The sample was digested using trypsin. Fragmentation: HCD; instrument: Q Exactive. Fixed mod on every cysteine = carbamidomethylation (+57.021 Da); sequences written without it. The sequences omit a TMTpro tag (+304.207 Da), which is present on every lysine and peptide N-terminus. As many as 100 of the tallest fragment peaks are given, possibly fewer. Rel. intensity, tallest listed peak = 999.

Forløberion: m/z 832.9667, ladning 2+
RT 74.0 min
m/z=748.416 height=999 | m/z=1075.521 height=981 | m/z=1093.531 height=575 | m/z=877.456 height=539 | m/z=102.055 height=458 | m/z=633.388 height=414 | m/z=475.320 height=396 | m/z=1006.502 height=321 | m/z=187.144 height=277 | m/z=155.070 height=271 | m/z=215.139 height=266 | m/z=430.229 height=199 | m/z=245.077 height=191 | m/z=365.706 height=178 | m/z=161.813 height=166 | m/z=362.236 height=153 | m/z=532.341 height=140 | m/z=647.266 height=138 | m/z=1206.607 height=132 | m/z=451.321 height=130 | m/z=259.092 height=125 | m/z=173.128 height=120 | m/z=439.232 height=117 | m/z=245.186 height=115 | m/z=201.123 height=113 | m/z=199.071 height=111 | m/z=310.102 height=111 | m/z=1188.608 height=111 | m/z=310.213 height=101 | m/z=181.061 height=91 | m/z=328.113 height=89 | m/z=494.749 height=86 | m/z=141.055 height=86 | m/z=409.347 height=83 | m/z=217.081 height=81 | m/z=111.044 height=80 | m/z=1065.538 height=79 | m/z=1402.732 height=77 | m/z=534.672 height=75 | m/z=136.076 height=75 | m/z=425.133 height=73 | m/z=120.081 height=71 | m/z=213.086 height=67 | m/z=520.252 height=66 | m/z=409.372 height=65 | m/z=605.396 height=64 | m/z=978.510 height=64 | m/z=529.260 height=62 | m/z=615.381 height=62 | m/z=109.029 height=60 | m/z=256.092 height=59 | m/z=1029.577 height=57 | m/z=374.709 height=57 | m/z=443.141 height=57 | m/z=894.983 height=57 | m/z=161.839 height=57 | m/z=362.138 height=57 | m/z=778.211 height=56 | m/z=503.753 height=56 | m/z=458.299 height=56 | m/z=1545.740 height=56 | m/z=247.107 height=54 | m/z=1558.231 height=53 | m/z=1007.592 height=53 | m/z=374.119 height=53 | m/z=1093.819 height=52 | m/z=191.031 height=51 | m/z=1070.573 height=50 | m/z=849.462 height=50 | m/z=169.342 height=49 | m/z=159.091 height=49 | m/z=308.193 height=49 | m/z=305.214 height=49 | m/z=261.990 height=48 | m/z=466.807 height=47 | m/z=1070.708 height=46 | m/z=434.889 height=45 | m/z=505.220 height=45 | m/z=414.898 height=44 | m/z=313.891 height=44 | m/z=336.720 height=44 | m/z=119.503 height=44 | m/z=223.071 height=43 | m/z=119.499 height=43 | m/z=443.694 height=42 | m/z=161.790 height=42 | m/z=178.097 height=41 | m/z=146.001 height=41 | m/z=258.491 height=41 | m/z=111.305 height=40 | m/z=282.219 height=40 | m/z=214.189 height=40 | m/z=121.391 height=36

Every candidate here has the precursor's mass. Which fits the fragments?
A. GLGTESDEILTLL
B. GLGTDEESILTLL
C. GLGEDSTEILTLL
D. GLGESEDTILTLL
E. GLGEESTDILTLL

B: GLGTDEESILTLL.

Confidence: almost certain
Fragment ions:
  102.055 imm. E
  173.128 internal SI-CO
  187.144 internal LT-CO
  199.071 internal TD-H2O
  201.123 internal SI
  215.139 internal LT
  217.081 internal TD
  245.077 internal DE
  245.186 y2
  259.092 internal EE
  305.214 tag ion
  362.236 b1
  374.119 internal DEE
  475.320 b2
  532.341 b3
  605.396 a4
  615.381 b4-H2O
  633.388 b4
  748.416 b5
  849.462 a6
  877.456 b6
  978.510 a7
  1006.502 b7
  1065.538 a8
  1075.521 b8-H2O
  1093.531 b8
  1188.608 b9-H2O
  1206.607 b9
  1402.732 b11-H2O